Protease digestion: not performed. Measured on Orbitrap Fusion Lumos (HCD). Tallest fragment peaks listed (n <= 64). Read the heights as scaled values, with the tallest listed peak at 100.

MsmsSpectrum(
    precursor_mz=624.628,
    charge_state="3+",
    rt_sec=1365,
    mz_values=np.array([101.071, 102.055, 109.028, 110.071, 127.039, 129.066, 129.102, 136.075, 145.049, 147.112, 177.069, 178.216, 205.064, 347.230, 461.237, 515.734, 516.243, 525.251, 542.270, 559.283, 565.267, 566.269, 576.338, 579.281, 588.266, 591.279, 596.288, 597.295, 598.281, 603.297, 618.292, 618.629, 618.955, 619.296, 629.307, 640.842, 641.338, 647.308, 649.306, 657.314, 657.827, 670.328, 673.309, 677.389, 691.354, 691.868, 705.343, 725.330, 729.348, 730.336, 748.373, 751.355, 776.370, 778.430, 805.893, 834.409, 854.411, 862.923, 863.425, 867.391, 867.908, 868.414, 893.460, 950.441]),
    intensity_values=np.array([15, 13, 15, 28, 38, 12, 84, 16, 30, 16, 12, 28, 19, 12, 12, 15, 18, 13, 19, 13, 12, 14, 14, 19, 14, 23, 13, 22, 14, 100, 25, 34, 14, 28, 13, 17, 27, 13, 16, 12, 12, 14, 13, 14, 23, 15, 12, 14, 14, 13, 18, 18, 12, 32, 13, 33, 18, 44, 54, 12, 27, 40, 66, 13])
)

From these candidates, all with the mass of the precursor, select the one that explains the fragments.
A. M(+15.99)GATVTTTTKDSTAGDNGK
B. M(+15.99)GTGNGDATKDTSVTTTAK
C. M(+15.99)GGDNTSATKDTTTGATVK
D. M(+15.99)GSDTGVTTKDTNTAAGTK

C fits best.

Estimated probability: 0.99
Peak identities:
  129.102 y1-H2O
  147.112 y1
  177.069 a2
  205.064 b2
  347.230 y3
  576.338 y6
  603.297 parent-CH4SO+++
  618.629 parent-H2O+++
  618.955 parent-NH3+++
  640.842 y13++
  677.389 y7
  691.354 y14++
  748.373 y15++
  778.430 y8
  805.893 y16++
  834.409 y17++
  854.411 y18-NH3++
  862.923 y18++
  863.425 y18++ 13C
  893.460 y9